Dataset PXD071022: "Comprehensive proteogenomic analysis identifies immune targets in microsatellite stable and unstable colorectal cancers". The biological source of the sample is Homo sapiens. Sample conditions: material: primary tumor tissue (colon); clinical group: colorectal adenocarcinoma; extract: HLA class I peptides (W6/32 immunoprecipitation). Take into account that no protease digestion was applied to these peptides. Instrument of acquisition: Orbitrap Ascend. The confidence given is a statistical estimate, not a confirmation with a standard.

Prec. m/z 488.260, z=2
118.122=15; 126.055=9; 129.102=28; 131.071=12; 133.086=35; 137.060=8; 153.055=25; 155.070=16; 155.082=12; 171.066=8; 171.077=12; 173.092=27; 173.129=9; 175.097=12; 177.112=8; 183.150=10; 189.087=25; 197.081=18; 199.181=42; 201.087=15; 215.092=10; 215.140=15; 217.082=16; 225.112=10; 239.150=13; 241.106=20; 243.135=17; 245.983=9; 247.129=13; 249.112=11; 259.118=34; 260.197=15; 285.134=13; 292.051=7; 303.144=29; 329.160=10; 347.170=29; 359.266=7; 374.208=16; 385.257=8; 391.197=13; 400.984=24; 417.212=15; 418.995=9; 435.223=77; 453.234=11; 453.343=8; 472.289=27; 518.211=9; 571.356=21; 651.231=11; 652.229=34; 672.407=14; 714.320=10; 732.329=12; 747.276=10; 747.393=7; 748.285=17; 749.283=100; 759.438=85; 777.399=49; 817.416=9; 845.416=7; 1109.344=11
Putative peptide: SESTVSPRL
Est. probability: 99%
Calculated monoisotopic mass: 974.5033 Da
Bonds covered: 5 of 8
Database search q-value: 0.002
Protein match: SH2 domain-containing adapter protein B (SHB, Q15464)
Position in protein: 312-320
Organism: Homo sapiens
Residues whose order the peaks leave open: S1-E2, P7-L9
Peak assignments: 385.257: y3, 472.289: y4, 571.356: y5, 672.407: y6, 759.438: y7, 217.082: b2, 189.087: a2